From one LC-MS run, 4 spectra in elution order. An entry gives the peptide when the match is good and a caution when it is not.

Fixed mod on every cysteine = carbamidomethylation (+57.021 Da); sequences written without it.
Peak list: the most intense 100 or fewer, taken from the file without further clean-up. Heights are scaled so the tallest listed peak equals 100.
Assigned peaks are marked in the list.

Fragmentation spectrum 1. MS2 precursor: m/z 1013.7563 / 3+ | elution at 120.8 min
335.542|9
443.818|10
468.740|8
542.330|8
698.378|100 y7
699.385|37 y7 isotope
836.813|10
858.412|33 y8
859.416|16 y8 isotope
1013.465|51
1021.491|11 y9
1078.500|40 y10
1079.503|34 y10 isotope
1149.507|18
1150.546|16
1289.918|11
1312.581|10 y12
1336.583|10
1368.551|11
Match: SNTGNCM(+15.99)LTSHCSGTTYAGYCPGPSNVK at M+2 (50%)

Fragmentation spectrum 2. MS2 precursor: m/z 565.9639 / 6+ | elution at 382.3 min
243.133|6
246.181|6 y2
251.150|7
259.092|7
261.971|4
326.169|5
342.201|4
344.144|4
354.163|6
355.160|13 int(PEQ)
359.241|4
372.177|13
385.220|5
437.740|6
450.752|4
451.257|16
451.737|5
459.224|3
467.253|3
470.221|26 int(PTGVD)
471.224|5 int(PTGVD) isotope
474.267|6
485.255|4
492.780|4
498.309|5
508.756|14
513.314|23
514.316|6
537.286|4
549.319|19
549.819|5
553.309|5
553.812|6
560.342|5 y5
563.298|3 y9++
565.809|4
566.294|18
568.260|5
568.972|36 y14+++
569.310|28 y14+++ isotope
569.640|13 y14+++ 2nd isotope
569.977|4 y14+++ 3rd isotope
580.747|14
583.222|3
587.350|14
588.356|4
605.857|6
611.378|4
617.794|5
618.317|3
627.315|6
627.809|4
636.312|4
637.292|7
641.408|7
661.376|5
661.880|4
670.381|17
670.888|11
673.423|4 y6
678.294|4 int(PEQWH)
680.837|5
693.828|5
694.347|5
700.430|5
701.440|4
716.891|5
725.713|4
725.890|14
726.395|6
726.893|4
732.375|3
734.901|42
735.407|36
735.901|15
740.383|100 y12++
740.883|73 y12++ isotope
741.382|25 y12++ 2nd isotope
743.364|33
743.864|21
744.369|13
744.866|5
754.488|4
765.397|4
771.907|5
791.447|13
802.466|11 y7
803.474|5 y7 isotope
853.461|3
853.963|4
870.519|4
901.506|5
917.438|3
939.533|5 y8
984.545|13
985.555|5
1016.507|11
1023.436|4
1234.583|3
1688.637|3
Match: SIVLLHACAHNPTGVDPKPEQWHEISQVVK at M+1 (90%)
Calculated mass: 3388.7350 Da | Explained intensity: 36% | Backbone bonds with an ion: 8 of 29

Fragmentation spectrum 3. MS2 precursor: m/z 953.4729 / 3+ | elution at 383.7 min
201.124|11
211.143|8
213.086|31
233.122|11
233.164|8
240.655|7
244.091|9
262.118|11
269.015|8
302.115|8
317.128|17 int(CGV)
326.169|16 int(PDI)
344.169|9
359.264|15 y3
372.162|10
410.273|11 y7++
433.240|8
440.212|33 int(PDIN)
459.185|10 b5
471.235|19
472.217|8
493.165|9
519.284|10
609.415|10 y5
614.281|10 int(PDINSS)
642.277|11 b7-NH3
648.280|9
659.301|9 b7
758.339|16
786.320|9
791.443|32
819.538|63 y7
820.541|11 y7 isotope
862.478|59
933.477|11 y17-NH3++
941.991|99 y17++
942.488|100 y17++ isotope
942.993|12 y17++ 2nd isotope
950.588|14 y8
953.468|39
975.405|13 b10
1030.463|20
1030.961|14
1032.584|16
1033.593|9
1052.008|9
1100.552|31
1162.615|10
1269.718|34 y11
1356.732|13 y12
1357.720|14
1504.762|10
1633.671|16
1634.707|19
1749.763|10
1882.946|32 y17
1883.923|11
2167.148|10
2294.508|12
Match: SAGQDSLCGVPDINSSGDFMPLHIIVK at M+1 (90%)
Calculated mass: 2856.3786 Da | Explained intensity: 49% | Backbone bonds with an ion: 9 of 26

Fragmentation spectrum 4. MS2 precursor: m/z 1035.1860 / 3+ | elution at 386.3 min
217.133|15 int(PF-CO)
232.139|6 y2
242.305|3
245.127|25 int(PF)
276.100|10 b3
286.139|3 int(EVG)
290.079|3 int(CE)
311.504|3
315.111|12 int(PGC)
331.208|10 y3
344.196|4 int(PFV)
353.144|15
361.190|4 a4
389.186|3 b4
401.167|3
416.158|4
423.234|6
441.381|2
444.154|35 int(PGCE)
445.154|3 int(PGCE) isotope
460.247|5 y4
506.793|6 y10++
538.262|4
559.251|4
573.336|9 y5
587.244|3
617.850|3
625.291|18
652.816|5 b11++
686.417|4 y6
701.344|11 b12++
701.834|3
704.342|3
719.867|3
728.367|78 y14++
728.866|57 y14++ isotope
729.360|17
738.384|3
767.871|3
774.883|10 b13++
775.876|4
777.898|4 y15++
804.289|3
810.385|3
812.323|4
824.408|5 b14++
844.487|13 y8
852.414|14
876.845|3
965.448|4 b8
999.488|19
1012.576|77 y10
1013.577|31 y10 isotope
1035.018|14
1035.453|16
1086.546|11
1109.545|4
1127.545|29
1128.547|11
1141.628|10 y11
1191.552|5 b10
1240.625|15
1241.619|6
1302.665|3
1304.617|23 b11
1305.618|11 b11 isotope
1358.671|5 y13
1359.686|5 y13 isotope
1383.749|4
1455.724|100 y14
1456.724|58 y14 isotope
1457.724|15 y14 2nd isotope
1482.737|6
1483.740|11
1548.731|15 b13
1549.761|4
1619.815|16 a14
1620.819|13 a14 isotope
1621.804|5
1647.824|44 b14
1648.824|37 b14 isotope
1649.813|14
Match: SMGLYQERPELPFVPGCEPAGTIIEVGR at M+1 (99%)
Calculated mass: 3101.5314 Da | Explained intensity: 73% | Backbone bonds with an ion: 17 of 27

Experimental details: Source organism: Trichoplax sp. H2. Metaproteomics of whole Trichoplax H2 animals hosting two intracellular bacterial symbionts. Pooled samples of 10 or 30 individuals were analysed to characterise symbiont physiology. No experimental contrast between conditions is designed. Recorded for this sample: material: whole animals. Enzyme: trypsin. The instrument was Q Exactive, and the fragmentation method was HCD.